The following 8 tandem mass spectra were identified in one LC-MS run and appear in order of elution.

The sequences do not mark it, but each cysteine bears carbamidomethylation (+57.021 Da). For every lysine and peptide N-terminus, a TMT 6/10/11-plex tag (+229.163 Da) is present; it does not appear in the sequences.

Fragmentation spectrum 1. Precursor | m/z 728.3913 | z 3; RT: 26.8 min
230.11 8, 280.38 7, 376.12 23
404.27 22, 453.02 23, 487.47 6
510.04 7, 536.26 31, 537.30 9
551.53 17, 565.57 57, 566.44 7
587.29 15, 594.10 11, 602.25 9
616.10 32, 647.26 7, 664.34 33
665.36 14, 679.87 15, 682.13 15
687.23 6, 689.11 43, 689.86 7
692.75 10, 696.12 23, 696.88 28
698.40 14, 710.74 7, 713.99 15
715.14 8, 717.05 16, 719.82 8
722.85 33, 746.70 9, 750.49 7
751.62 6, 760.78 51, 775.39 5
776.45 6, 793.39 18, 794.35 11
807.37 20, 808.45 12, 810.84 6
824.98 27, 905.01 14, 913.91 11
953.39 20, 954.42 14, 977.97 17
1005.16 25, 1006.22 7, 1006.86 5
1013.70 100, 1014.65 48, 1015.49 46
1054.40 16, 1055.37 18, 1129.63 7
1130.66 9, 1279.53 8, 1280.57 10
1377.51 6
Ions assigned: 536.26 = y2, 664.34 = y3, 793.39 = y4, 953.39 = y5, 1054.40 = y6, 1279.53 = y8, 689.11 = y9^2, 587.29 = b1, 750.49 = b2, 807.37 = b3, 404.27 = b3^2, 453.02 = b4^2, 1129.63 = b6, 565.57 = b6^2, 616.10 = b7^2, 696.12 = b8^2, 760.78 = b9^2, 647.26 = y3-NH3, 775.39 = y4-H2O, 776.45 = y4-NH3, 679.87 = y9-H2O^2, 376.12 = y1 or b2^2, 537.30 = y2 iso1, 665.36 = y3 iso1, 794.35 = y4 iso1, 808.45 = b3 iso1, 954.42 = y5 iso1
Call: KYGPPQTCEQCK
Est. probability: 0.99
Other contenders: nothing close

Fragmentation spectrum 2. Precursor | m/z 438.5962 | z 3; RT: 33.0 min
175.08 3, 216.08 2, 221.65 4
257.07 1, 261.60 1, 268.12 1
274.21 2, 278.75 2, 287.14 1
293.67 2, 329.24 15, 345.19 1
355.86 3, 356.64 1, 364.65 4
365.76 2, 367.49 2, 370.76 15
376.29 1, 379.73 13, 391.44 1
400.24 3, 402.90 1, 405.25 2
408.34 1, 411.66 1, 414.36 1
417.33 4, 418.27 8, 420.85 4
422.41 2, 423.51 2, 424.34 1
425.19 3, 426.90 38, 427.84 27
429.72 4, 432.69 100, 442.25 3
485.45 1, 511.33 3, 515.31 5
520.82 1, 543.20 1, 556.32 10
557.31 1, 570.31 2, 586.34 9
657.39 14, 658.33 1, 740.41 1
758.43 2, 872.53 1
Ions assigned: 175.08 = y1, 442.25 = y4, 221.65 = y4^2, 556.32 = y5, 364.65 = y7^2, 400.24 = y8^2, 515.31 = b3, 586.34 = b4, 379.73 = b6^2, 570.31 = b10^2, 425.19 = y4-NH3, 355.86 = y7-H2O^2, 370.76 = b6-H2O^2, 329.24 = y6^2 or b5^2, 657.39 = y6 or b5, 432.69 = prec-H2O^3, 557.31 = y5 iso1
Call: TALAATNPAVR
Est. probability: 0.99
Other contenders: nothing close

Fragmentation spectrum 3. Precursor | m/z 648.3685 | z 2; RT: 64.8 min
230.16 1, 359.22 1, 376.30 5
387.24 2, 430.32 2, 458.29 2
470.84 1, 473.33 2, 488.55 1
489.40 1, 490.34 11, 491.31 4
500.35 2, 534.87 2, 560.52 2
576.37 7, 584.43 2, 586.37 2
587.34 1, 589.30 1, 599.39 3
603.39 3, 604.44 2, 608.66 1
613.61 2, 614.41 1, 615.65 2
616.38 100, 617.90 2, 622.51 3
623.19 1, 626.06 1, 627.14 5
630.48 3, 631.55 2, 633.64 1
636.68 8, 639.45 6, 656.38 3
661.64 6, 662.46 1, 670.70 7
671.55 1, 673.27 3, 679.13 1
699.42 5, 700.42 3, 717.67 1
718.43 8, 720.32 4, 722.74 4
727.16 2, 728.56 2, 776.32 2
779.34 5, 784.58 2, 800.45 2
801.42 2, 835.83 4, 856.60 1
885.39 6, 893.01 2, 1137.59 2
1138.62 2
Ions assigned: 376.30 = y1, 576.37 = y3, 720.32 = b4, 673.27 = y4-H2O, 779.34 = a5, 639.45 = prec-H2O^2
Call: EVM(+15.99)DSLK
Est. probability: 0.90
Other contenders: nothing close

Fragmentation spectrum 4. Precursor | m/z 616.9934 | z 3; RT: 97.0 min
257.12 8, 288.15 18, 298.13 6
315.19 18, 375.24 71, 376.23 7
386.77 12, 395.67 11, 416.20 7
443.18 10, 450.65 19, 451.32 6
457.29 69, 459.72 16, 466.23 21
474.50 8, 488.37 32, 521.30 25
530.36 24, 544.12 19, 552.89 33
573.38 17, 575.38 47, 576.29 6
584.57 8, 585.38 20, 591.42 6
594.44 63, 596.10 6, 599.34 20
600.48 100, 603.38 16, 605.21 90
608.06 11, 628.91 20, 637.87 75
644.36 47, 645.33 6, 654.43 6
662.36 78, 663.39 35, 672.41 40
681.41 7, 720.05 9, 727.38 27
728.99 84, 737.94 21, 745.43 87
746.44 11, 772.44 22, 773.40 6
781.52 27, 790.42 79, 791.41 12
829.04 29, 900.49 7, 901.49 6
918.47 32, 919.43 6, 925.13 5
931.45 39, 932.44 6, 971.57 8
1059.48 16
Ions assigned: 375.24 = y3, 488.37 = y4, 575.38 = y5, 662.36 = y6, 790.42 = y7, 395.67 = y7^2, 918.47 = y8, 459.72 = y8^2, 552.89 = y9^2, 603.38 = y10^2, 573.38 = b3, 644.36 = b4, 745.43 = b5, 931.45 = b6, 466.23 = b6^2, 1059.48 = b7, 530.36 = b7^2, 594.44 = b8^2, 637.87 = b9^2, 681.41 = b10^2, 737.94 = b11^2, 781.52 = b12^2, 386.77 = y7-H2O^2, 900.49 = y8-H2O, 727.38 = b5-H2O, 521.30 = b7-H2O^2, 585.38 = b8-H2O^2, 628.91 = b9-H2O^2, 672.41 = b10-H2O^2, 728.99 = b11-H2O^2, 829.04 = b13-H2O^2, 288.15 = y2 or y5^2, 772.44 = b12-H2O^2 or y7-H2O, 376.23 = y3 iso1, 576.29 = y5 iso1, 663.39 = y6 iso1, 746.44 = b5 iso1, 791.41 = y7 iso1, 919.43 = y8 iso1, 932.44 = b6 iso1
Call: EDVATWQQSSLSLR
Est. probability: 0.99
Other contenders: nothing close

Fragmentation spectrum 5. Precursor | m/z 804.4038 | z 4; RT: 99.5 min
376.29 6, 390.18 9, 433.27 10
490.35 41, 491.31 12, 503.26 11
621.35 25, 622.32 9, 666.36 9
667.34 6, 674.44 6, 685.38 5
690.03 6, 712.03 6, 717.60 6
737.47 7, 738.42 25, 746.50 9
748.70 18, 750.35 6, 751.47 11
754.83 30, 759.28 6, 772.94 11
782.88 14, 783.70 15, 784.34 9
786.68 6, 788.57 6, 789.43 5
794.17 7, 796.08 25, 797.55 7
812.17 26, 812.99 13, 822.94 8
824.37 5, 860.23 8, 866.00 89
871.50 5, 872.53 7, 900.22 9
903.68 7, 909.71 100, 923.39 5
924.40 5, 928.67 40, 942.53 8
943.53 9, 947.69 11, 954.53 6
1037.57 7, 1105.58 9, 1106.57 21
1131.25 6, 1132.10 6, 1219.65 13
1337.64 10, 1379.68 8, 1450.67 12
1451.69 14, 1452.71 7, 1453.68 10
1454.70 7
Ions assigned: 376.29 = y1, 433.27 = y2, 490.35 = y3, 621.35 = y4, 750.35 = y5, 954.53 = y7, 690.03 = b11^2, 746.50 = b12^2, 812.17 = b13^2, 1131.25 = b19^2, 900.22 = b15-H2O^2, 491.31 = y3 iso1, 622.32 = y4 iso1
Call: SNQLFNGHGGHIMPPTQSQFGEMGGK
Est. probability: 0.90
Other contenders: nothing close

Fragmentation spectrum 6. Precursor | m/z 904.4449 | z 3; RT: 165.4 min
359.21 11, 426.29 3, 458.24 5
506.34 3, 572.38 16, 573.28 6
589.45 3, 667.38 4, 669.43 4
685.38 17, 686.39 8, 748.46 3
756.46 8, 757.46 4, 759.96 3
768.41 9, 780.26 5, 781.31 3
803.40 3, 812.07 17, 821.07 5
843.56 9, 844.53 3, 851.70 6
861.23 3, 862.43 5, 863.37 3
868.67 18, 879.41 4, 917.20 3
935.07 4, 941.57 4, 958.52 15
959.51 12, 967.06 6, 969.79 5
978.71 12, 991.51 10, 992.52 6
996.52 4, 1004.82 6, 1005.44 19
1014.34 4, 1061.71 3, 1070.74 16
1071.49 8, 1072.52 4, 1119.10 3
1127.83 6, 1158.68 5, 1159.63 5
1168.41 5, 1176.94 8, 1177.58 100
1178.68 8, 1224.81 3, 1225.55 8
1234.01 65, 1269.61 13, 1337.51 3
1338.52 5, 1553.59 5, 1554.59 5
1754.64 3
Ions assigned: 359.21 = y3, 458.24 = y4, 572.38 = y5, 685.38 = y6, 756.46 = y7, 843.56 = y8, 958.52 = y9, 1158.68 = y11, 506.34 = b2, 748.46 = b4, 862.43 = b5, 991.51 = b6, 1177.58 = b8, 1337.51 = b9, 1553.59 = b11, 821.07 = b12^2, 935.07 = b14^2, 978.71 = b15^2, 1070.74 = b17^2, 1176.94 = b19^2, 1234.01 = b20^2, 667.38 = y6-H2O, 941.57 = y9-NH3, 1159.63 = b8-H2O, 812.07 = b12-H2O^2, 868.67 = b13-H2O^2, 1005.44 = b16-H2O^2 or b16-NH3^2, 573.28 = y5 iso1, 686.39 = y6 iso1, 757.46 = y7 iso1, 863.37 = b5 iso1, 992.52 = b6 iso1, 1178.68 = b8 iso1, 1554.59 = b11 iso1
Call: YLNQNEGECSESLDSALNVLAR
Est. probability: 0.99
Other contenders: nothing close

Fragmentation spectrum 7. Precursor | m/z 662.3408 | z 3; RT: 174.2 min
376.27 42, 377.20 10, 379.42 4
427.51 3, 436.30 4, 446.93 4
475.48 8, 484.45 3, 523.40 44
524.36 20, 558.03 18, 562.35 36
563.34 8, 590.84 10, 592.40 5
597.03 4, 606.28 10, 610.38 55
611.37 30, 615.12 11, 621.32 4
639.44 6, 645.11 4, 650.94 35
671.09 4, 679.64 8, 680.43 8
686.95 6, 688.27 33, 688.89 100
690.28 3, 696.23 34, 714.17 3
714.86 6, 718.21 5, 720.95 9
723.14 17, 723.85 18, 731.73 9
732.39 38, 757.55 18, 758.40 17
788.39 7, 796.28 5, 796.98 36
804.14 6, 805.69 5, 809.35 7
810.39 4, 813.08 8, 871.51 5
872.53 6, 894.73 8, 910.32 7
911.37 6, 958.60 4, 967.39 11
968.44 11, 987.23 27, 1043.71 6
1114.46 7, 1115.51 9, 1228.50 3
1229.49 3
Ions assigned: 376.27 = y1, 523.40 = y2, 610.38 = y3, 757.55 = y4, 379.42 = y4^2, 871.51 = y5, 436.30 = y5^2, 639.44 = y9^2, 621.32 = b3, 809.35 = b5, 910.32 = b6, 967.39 = b7, 484.45 = b7^2, 1114.46 = b8, 558.03 = b8^2, 1228.50 = b9, 615.12 = b9^2, 688.27 = b10^2, 731.73 = b11^2, 592.40 = y3-H2O, 690.28 = b4-H2O, 723.14 = b11-H2O^2, 680.43 = a4, 524.36 = y2 iso1, 810.39 = b5 iso1
Call: FDESTTGFNFSFK
Est. probability: 0.99
Other contenders: nothing close

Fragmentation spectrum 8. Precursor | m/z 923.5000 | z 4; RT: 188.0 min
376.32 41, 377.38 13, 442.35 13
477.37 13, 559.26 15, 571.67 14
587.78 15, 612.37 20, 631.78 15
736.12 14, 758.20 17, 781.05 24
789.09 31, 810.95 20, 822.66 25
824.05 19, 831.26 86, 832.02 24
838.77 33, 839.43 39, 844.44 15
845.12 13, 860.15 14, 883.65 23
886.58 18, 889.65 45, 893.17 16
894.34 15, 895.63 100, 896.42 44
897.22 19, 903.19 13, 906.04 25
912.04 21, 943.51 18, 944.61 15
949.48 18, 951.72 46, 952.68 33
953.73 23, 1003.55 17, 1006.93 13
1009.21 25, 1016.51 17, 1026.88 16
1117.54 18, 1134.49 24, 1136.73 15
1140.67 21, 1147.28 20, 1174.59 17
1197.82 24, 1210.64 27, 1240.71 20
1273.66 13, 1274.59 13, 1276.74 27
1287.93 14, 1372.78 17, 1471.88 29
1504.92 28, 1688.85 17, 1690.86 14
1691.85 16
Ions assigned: 376.32 = y1, 831.26 = y12^2, 1287.93 = y21^2, 1117.54 = b8, 1174.59 = b9, 1273.66 = b10, 789.09 = b13^2, 838.77 = b14^2, 951.72 = b16^2, 1016.51 = b17^2, 377.38 = y1 iso1, 1274.59 = b10 iso1
Call: TSLLDNMIGVGDMVLLEPLNEETFINNLK
Est. probability: 0.90
Other contenders: nothing close

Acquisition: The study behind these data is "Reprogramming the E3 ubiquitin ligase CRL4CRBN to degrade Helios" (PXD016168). Sample organism: Homo sapiens. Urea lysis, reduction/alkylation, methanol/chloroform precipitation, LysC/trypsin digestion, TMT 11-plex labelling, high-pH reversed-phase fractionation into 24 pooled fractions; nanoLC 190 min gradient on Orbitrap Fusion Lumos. Conditions of this sample: run type: fraction series; strain: Jurkat; material: cells; health: T-cell acute lymphoblastic leukemia cell line; time: 4 hours; tmt channels: vehicle (DMSO) x3, ALV1 1 µM, ALV2 1 µM; fraction: 2. The digest was prepared with trypsin. Spectra were recorded on Orbitrap Fusion Lumos using CID fragmentation. The fragment scans are low resolution (about ±0.5 m/z).